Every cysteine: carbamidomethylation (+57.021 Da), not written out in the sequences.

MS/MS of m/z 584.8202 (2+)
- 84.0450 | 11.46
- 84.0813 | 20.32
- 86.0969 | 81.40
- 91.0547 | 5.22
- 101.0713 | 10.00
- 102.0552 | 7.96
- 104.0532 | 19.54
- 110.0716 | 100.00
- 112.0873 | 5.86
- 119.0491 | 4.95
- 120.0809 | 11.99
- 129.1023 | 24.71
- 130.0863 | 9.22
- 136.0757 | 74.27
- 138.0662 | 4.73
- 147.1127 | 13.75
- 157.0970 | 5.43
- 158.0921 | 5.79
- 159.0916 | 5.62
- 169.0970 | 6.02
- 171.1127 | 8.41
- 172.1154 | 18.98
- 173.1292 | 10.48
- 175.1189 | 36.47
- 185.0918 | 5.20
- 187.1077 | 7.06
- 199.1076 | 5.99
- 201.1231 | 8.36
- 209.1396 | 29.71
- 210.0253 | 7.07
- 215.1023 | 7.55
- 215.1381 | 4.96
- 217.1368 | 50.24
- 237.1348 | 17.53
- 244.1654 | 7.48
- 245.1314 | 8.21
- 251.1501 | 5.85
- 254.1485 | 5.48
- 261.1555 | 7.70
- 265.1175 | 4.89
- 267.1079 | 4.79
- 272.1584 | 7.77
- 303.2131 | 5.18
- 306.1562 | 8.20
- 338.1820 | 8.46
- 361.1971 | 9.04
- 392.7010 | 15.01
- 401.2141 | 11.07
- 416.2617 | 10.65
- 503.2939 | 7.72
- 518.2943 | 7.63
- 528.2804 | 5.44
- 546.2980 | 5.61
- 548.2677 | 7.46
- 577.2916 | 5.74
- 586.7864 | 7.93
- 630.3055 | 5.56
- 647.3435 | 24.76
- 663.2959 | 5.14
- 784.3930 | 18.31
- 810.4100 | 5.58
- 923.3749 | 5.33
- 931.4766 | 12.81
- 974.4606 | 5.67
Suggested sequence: IGTLHETLER - near certain
Modifications: none
Theoretical neutral mass: 1167.6248 Da
Mass error: +0.9 ppm
Backbone bonds with an ion: 7 of 9
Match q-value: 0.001
Fragment annotation:
- 84.0450 | 11.46 <imm E-H2O>
- 84.0813 | 20.32 <?>
- 86.0969 | 81.40 <imm L/I>
- 91.0547 | 5.22 <?>
- 101.0713 | 10.00 <?>
- 102.0552 | 7.96 <imm E>
- 104.0532 | 19.54 <?>
- 110.0716 | 100.00 <imm H>
- 112.0873 | 5.86 <imm R-NH3>
- 119.0491 | 4.95 <?>
- 120.0809 | 11.99 <?>
- 129.1023 | 24.71 <?>
- 130.0863 | 9.22 <?>
- 136.0757 | 74.27 <?>
- 138.0662 | 4.73 <?>
- 147.1127 | 13.75 <?>
- 157.0970 | 5.43 <?>
- 158.0921 | 5.79 <y1-NH3>
- 159.0916 | 5.62 <?>
- 169.0970 | 6.02 <?>
- 171.1127 | 8.41 <b2>
- 172.1154 | 18.98 <?>
- 173.1292 | 10.48 <?>
- 175.1189 | 36.47 <y1>
- 185.0918 | 5.20 <?>
- 187.1077 | 7.06 <?>
- 199.1076 | 5.99 <?>
- 201.1231 | 8.36 <?>
- 209.1396 | 29.71 <?>
- 210.0253 | 7.07 <?>
- 215.1023 | 7.55 <?>
- 215.1381 | 4.96 <?>
- 217.1368 | 50.24 <?>
- 237.1348 | 17.53 <?>
- 244.1654 | 7.48 <a3>
- 245.1314 | 8.21 <?>
- 251.1501 | 5.85 <?>
- 254.1485 | 5.48 <b3-H2O>
- 261.1555 | 7.70 <?>
- 265.1175 | 4.89 <?>
- 267.1079 | 4.79 <?>
- 272.1584 | 7.77 <b3>
- 303.2131 | 5.18 <?>
- 306.1562 | 8.20 <?>
- 338.1820 | 8.46 <?>
- 361.1971 | 9.04 <?>
- 392.7010 | 15.01 <y6^2+>
- 401.2141 | 11.07 <?>
- 416.2617 | 10.65 <?>
- 503.2939 | 7.72 <?>
- 518.2943 | 7.63 <y4>
- 528.2804 | 5.44 <y9^2+>
- 546.2980 | 5.61 <?>
- 548.2677 | 7.46 <?>
- 577.2916 | 5.74 <?>
- 586.7864 | 7.93 <?>
- 630.3055 | 5.56 <y5-NH3>
- 647.3435 | 24.76 <y5>
- 663.2959 | 5.14 <?>
- 784.3930 | 18.31 <y6>
- 810.4100 | 5.58 <?>
- 923.3749 | 5.33 <?>
- 931.4766 | 12.81 <?>
- 974.4606 | 5.67 <?>

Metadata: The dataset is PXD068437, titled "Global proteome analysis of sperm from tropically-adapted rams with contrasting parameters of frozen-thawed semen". The sample derives from Ovis aries. Sample details: strain: hair sheep. The protease used was trypsin. The peptides were measured on Q Exactive Plus.